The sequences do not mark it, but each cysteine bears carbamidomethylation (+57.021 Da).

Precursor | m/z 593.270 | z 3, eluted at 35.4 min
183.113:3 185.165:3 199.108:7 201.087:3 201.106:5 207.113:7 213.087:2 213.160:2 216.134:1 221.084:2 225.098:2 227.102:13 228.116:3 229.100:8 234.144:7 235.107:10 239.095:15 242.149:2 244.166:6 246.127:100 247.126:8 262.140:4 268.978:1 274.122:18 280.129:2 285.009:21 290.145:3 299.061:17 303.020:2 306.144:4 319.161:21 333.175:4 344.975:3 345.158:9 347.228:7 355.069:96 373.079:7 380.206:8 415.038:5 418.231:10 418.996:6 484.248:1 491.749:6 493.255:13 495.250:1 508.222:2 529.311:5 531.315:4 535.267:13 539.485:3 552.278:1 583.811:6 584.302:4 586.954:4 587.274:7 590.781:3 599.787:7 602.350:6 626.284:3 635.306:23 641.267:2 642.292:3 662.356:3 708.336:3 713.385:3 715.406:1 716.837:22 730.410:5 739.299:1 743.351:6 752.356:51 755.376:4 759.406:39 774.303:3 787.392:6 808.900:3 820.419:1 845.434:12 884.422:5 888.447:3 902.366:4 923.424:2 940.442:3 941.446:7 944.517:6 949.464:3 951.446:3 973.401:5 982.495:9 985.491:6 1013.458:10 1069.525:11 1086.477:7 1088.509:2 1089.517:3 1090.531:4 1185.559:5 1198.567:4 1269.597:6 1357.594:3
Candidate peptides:
1. CIAYAESHDQALVGDK at M+1 - 0.90
Theoretical neutral mass: 1775.8148 Da; Explained intensity: 47%; Backbone bonds with an ion: 14 of 15; Residues the ladder does not order: D15-K16
Marked peaks: 262.140 y2+ +DK, 319.161 y3+ +G, 418.231 y4+ +V, 531.315 y5+ +L, 602.350 y6+ +A, 730.410 y7+ +Q, 845.434 y8+ +D, 982.495 y9+ +H, 491.749 y9++, 1069.525 y10+ +S, 535.267 y10++, 1198.567 y11+ +E, 599.787 y11++, 1269.597 y12+ +A, 635.306 y12++, 716.837 y13++ +Y, 752.356 y14++ +A, 808.900 y15++ +I, 274.122 b2+ +CI, 345.158 b3+ +A, 508.222 b4+ +Y, 201.106 y4-NH3++, 713.385 y7-NH3+, 590.781 y11-H2O++, 743.351 y14-H2O++, 246.127 a2+, 587.274 prec-NH3+++, 185.165 int. LV-CO, 201.087 int. AE, 207.113 int. AY-CO, 213.160 int. LV, 225.098 int. SH, 235.107 int. AY, 306.144 int. AYA

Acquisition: The sample material stems from Homo sapiens. Conditions of this sample: material: exosomes (extracellular vesicles) from AML blasts; clinical group: acute myeloid leukemia; method: LC-MS/MS, Q Exactive. The peptides come from proteins digested with trypsin. Fragmentation = HCD.